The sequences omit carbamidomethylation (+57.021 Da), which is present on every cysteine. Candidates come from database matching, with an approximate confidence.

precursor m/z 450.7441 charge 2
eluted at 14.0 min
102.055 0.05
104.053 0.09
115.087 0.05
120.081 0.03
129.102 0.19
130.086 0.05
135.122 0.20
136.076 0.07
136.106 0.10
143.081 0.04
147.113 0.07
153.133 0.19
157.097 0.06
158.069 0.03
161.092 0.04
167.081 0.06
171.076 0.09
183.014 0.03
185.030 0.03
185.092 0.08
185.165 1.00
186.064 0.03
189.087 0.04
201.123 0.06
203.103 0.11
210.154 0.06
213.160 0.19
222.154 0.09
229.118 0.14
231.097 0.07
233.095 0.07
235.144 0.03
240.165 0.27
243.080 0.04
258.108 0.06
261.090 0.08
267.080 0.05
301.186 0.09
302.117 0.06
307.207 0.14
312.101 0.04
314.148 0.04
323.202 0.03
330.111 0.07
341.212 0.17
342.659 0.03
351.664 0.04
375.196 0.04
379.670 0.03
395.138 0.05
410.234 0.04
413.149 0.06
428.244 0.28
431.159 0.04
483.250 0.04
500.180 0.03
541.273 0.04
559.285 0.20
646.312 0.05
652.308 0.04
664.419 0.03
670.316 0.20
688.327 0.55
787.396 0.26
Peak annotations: y1 (153.133) | y2 (240.165) | y3 (341.212) | y4 (428.244) | y5 (559.285) | y6 (688.327) | y7 (787.396) | b2 (213.160) | y1-18 (135.122) | y1-17 (136.106) | y2-18 (222.154) | y3-18 (323.202) | y4-18 (410.234) | y5-18 (541.273) | y6-18 (670.316) | a2 (185.165) | int ST-28 (161.092) | int ST-18 (171.076) | int ST (189.087) | int VE-28 (201.123) | int VE (229.118) | int EM-28 (233.095) | int EM-18 (243.080) | int EM (261.090) | immonium E (102.055) | immonium M (104.053)
Rank 1: IVEMSTSK(+6.02) (99%)
PTMs: a heavy SILAC label on K8; Chemical formula: C31[13C]6H67N9O14S; Error: +0.8 ppm; Intensity explained: 68%; Order not shown by the fragments: none

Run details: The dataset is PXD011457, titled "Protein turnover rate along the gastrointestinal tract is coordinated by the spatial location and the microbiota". The origin of the sample is Mus musculus. Experimental condition: treatment: germ-free. The proteins were cleaved with trypsin. Peptides were fragmented with HCD.